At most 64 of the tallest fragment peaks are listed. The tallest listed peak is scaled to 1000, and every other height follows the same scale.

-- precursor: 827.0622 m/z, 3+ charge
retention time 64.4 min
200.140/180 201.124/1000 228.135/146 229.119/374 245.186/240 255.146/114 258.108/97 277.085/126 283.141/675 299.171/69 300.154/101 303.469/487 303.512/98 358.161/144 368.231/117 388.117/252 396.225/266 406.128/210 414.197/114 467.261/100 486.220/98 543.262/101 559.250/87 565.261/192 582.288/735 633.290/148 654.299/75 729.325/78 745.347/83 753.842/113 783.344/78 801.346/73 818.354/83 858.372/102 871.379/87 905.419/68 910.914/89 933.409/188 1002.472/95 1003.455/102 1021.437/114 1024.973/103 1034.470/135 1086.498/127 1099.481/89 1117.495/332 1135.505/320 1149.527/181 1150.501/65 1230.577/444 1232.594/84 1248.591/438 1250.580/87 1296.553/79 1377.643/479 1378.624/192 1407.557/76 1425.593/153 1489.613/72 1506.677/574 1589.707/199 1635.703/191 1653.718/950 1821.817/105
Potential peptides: {"DIEQFYHTTIEEM(ox)PANIADLI": 0.99}
Mods: oxidation on M13
Molecular formula: C110H167N25O38S
Monoisotopic mass: 2478.1625 Da
Error: +0.9 ppm
Explained intensity: 75%
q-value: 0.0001
Peaks accounted for:
a2 201.12
b13 1653.72
PANIAD internal 582.29
PAN internal 283.14
b12 1506.68
b11 1377.64
b10-H2O 1230.58
b10 1248.59
b2 229.12
b9-H2O 1117.50
b9 1135.51
PANI internal 396.23
EEM(ox)-H2O internal 388.12
y2 245.19
EEM(ox) internal 406.13
b13-CH4SO 1589.71
b13-H2O 1635.70
b7 933.41
NI-CO internal 200.14
b5 633.29
NI internal 228.14
b3 358.16
b8 1034.47
EM(ox) internal 277.09
NIAD internal 414.20
b12++ 753.84
b15 1821.82
b17++ 1024.97
IAD internal 300.15
PANIA internal 467.26
b4 486.22
EQ internal 258.11
b9-H2O++ 559.25
b13-H2O++ 818.35
ANI internal 299.17
a7 905.42

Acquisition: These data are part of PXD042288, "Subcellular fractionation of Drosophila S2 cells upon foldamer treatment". The sample was sourced from Drosophila melanogaster. Sample details: material: cultured cells; medium: Schneider's Drosophila medium; time: 48 h. Digestion: trypsin. Acquired on Q Exactive HF with HCD.